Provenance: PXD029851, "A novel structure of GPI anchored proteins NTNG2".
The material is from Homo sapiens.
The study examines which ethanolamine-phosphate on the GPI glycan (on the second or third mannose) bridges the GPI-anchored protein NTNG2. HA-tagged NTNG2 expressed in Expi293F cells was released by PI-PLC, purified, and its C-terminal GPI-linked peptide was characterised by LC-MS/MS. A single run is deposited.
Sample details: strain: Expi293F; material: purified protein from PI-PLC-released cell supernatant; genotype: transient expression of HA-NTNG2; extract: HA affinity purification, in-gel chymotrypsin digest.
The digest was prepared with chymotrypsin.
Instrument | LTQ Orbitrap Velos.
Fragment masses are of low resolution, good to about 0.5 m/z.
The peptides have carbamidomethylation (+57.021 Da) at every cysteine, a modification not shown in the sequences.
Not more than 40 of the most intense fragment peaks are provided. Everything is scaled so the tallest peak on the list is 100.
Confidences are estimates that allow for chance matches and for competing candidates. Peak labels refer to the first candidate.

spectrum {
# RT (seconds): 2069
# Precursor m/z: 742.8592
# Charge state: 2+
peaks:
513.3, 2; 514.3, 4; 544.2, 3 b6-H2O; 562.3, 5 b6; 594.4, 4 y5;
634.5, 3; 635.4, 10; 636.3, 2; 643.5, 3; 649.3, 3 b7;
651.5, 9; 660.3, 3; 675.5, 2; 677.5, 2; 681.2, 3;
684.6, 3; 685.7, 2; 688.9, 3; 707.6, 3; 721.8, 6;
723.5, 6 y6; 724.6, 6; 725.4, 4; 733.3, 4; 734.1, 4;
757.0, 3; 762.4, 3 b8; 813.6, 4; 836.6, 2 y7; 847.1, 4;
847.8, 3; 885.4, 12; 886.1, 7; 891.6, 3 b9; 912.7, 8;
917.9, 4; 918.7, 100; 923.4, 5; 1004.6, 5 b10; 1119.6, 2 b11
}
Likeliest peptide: SSSTQASLEIDSLF
Reliability: 90%
Calculated monoisotopic mass: 1483.7042 Da
Neutral mass: 1483.704 Da